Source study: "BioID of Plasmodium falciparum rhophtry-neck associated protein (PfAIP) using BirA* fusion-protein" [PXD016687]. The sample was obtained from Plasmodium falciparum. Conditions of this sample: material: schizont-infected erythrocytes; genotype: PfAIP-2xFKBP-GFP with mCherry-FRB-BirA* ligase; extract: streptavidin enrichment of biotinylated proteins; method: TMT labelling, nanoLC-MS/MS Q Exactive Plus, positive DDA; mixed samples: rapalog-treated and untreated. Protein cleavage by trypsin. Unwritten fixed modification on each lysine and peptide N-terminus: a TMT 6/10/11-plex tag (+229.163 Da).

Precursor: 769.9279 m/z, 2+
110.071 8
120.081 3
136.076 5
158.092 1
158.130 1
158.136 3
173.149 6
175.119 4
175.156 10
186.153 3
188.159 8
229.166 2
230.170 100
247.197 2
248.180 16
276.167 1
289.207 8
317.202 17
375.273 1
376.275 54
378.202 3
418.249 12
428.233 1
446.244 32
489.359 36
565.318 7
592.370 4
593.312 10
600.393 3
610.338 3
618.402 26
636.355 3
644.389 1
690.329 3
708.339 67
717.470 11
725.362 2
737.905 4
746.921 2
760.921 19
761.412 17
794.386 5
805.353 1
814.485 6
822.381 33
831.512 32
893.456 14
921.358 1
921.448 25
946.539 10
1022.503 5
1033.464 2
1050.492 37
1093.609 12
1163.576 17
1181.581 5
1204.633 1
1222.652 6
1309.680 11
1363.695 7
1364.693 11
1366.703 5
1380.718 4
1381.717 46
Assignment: SEFDNVELK (99%)
Formula: C63[13C]8H113N13[15N]2O22 | Precursor mass error: +1.2 ppm | Intensity explained: 77% | Bond coverage: 8 of 8 | Peptide ends: one end was not made by the enzyme
Fragment ions:
mz,ion
376.275,y1
489.359,y2
618.402,y3
717.470,y4
831.512,y5
946.539,y6
1093.609,y7
1222.652,y8
317.202,b1
446.244,b2
593.312,b3
708.339,b4
822.381,b5
921.448,b6
1050.492,b7
1163.576,b8
600.393,y3-H2O
814.485,y5-NH3
1204.633,y8-H2O
428.233,b2-H2O
690.329,b4-H2O
805.353,b5-NH3
1033.464,b7-NH3
289.207,a1
418.249,a2
565.318,a3
794.386,a5
893.456,a6
1022.503,a7
760.921,precursor-H2O²⁺
761.412,precursor-NH3²⁺
120.081,immonium F
230.170,cleaved tag